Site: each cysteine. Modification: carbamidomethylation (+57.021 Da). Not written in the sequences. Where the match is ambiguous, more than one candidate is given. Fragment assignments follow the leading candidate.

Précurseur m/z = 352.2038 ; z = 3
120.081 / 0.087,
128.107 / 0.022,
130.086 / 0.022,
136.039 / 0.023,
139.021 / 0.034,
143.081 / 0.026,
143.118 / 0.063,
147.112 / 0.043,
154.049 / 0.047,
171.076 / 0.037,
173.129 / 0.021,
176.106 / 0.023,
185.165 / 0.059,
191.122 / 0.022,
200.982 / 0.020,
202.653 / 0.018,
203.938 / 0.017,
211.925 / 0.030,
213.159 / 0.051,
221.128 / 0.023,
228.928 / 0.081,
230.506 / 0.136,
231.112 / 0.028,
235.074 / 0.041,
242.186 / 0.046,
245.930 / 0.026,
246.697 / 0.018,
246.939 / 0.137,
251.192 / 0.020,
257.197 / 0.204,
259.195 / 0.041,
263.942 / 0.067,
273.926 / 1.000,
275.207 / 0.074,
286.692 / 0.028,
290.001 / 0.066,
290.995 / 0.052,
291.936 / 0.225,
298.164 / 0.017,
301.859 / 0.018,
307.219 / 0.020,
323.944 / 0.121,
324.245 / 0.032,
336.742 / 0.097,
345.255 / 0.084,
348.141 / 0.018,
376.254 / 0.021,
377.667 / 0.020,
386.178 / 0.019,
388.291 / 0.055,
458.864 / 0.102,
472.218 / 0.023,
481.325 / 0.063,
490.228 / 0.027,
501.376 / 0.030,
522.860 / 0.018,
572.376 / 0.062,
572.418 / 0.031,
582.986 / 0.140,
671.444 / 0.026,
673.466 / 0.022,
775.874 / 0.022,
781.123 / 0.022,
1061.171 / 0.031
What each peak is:
| m/z | ion |
|---|---|
| 147.112 | y1 |
| 275.207 | y2 |
| 388.291 | y3 |
| 501.376 | y4 |
| 251.192 | y4²⁺ |
| 572.418 | y5 |
| 673.466 | y6 |
| 235.074 | b2 |
| 130.086 | y1-NH3 |
| 257.197 | y2-H2O |
| 171.076 | b2-CH4SO |
| 490.228 | b5-CH4SO |
| 120.081 | imm(F) |
Best hit: SM(+15.99)FTAILKK, 0.90
Calculated monoisotopic mass: 1053.5893 Da
Intensity explained: 17%
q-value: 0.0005
From protein: Lipopolysaccharide-responsive and beige-like anchor protein (LRBA, P50851)
Residues: 112-120
Protein's organism: Homo sapiens
Observed mass: 1053.590 Da
Residues whose order the peaks leave open: S1-M2

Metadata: This sample is of Homo sapiens origin. The peptides were not produced by a protease digestion step. Acquisition instrument: Orbitrap Fusion Lumos.